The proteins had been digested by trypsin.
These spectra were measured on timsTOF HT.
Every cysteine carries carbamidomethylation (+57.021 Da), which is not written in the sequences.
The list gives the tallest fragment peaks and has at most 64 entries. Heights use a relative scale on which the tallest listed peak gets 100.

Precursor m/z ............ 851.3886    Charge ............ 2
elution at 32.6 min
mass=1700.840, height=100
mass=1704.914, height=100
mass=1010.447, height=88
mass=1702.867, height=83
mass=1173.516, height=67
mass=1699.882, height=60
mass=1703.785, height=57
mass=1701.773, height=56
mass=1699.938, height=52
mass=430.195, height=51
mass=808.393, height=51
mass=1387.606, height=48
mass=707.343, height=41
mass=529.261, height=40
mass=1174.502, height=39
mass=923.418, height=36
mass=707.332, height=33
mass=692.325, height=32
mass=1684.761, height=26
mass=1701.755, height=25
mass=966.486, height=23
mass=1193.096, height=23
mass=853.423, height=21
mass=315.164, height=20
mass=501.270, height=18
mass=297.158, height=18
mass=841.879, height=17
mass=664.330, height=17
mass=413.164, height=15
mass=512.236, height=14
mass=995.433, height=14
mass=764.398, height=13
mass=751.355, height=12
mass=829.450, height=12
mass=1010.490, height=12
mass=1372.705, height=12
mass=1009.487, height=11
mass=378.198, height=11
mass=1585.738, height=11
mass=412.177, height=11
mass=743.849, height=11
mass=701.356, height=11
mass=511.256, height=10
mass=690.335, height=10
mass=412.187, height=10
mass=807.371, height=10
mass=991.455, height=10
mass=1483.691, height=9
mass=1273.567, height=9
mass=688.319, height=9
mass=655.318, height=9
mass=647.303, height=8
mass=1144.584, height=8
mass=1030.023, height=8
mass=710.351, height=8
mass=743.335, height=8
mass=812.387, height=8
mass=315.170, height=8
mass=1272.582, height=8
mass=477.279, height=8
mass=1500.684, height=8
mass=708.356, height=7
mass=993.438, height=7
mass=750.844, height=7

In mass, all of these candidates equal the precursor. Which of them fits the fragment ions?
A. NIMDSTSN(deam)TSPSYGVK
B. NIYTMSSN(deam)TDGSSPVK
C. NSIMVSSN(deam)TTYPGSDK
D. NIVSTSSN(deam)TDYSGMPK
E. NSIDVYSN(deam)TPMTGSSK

Best fit: E
b and y ion matches: 0 for A, 0 for B, 4 for C, 0 for D and 15 for E.

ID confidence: very strong, 99%
Ion assignments: 1010.447 (y10); 1173.516 (y11); 1701.773 (p); 430.195 (b4); 808.393 (y8); 1387.606 (y13); 707.343 (y7); 529.261 (b5); 923.418 (y9); 692.325 (b6); 315.164 (b3); 501.270 (a5); 297.158 (b3-H2O); 664.330 (a6); 413.164 (b4-NH3); 512.236 (b5-NH3); 995.433 (b9); 378.198 (y4); 511.256 (b5-H2O); 412.187 (b4-H2O); 1272.582 (y12); 1500.684 (y14); 750.844 (y14++)